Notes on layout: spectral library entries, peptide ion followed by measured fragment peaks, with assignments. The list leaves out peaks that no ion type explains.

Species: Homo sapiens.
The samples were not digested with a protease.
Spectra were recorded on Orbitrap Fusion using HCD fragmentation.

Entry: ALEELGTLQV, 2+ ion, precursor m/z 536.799
[84.044,0.20][imm(E-H2O)]  [86.096,1.00][imm(L/I)]  [101.071,0.15][imm(Q)]  [118.086,0.25][y1+]  [157.134,0.30][a2+]
[185.129,0.23][b2+]  [228.134,0.18][y2-H2O+]  [229.118,0.18][y2-NH3+]  [242.150,0.10][LQ internal]  [243.134,0.08][LE internal]
[246.145,0.19][y2+]  [259.093,0.09][EE internal]  [314.171,0.08][b3+]  [443.214,0.15][b4+]  [517.298,0.15][y5+]
[527.792,0.20][p-H2O++]  [556.298,0.21][b5+]  [696.356,0.11][b7-H2O+]  [714.366,0.13][b7+]  [809.439,0.10][b8-H2O+]
[827.452,0.08][b8+]  [955.506,0.16][b9+]
Assignment confidence: 99%

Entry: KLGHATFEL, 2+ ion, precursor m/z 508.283
[84.044,0.29][imm(E-H2O)]  [84.081,0.86][imm(K-NH3)]  [86.096,0.96][imm(L/I)]  [102.055,0.34][imm(E)]  [110.071,0.35][imm(H)]
[120.081,1.00][imm(F)]  [132.102,0.75][y1+]  [167.093,0.12][GH-CO internal]  [195.088,0.32][GH internal]  [209.103,0.16][HA internal]
[221.128,0.13][TF-CO internal]  [243.134,0.57][y2-H2O+]  [249.123,0.22][TF internal]  [261.145,0.10][y2+]  [266.125,0.18][GHA internal]
[277.118,0.22][FE internal]  [295.674,0.09][b6-H2O++]  [308.172,0.19][LGH internal]  [369.208,0.12][b7-H2O++]  [378.214,0.14][b7++]
[379.209,0.11][LGHA internal]  [419.241,0.09][b4-NH3+]  [433.731,0.09][b8-H2O++]  [436.267,0.27][b4+]  [442.735,0.84][b8++]
[499.277,0.31][p-H2O++]  [590.341,0.18][b6-H2O+]  [608.353,0.29][b6+]  [737.408,0.15][b7-H2O+]  [755.420,0.38][b7+]
[884.462,0.49][b8+]
Assignment confidence: 99%

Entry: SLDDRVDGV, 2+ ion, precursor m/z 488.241
[86.096,0.69][imm(L/I)]  [118.086,0.08][y1+]  [173.128,0.94][a2+]  [175.108,0.08][y2+]  [201.124,0.33][b2+]
[660.333,0.16][y6+]  [773.379,0.08][a7+]  [775.358,1.00][y7+]  [801.374,0.12][b7+]
Assignment confidence: 99%

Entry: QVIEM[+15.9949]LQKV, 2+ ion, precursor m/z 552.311
[84.045,0.13][imm(E-H2O)]  [84.081,0.22][imm(K-NH3)]  [86.097,0.56][imm(L/I)]  [101.072,0.13][a1+]  [118.087,0.09][y1+]
[200.141,0.27][a2+]  [210.126,0.15][b2-H2O+]  [228.137,0.12][b2+]  [242.152,0.08][LQ internal]  [243.136,0.08][IE internal]
[246.184,0.32][y2+]  [259.077,0.07][EM[+15.9949]-H2O internal]  [277.088,0.09][EM[+15.9949] internal]  [324.195,0.11][b3-NH3+]  [357.217,0.07][y3-NH3+]
[390.174,0.12][IEM[+15.9949] internal]  [452.255,0.07][b4-H2O+]  [485.261,0.07][b8-NH3++]  [487.330,0.07][y4+]  [493.775,0.07][b8++]
[543.310,1.00][p-H2O++]  [599.294,0.11][b5-H2O+]  [600.279,0.08][b5-NH3+]  [634.366,0.08][y5+]  [712.377,0.07][b6-H2O+]
[713.367,0.06][b6-NH3+]  [763.410,0.23][y6+]  [812.496,0.08][y7-CH4SO+]  [840.437,0.12][b7-H2O+]  [858.450,0.07][b7+]
[876.495,0.29][y7+]
Assignment confidence: 99%